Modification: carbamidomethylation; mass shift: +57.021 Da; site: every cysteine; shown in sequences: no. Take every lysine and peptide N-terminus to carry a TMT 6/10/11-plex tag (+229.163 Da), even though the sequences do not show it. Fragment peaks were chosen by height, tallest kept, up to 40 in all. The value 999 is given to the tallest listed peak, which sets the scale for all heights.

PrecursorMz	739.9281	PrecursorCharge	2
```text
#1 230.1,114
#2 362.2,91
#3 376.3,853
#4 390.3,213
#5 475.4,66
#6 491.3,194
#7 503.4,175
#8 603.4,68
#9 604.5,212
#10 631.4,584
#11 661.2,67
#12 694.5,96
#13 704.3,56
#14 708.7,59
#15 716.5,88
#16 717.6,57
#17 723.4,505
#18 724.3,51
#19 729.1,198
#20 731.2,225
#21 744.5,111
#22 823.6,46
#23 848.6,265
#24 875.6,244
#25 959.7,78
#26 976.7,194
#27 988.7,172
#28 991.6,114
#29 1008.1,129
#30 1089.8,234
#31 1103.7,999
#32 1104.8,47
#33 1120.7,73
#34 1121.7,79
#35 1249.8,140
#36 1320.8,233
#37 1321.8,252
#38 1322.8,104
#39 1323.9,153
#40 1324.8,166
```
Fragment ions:
376.3 → y1 +K
491.3 → y2 +D
604.5 → y3 +L
848.6 → y5 +IM
976.7 → y6 +Q
1089.8 → y7 +L
390.3 → b1 +C
503.4 → b2 +L
631.4 → b3 +Q
744.5 → b4 +I
875.6 → b5 +M
988.7 → b6 +L
1103.7 → b7 +D
959.7 → y6-NH3
362.2 → a1
475.4 → a2
603.4 → a3
716.5 → a4
731.2 → p-H2O++
1104.8 → b7 iso1
Ranking:
1) CLQIMLDK (0.99)
Chemical formula: C59[13C]8H117N13[15N]2O17S2; Theoretical neutral mass: 1477.8402 Da; Error: +1.0 ppm; Bonds covered: 7 of 7; Taxon: Homo sapiens; Order not shown by the fragments: none

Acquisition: Sample organism: Homo sapiens. Sample conditions: run type: fraction series; strain: Jurkat; material: cells; health: T-cell acute lymphoblastic leukemia cell line; time: 4 hours; tmt channels: vehicle (DMSO) x3, ALV1 1 µM, ALV2 1 µM; fraction: 20. Enzymatic digestion was performed using trypsin. Spectra from Orbitrap Fusion Lumos, fragmentation method CID. Low-resolution MS/MS; allow 0.5 m/z on fragment masses.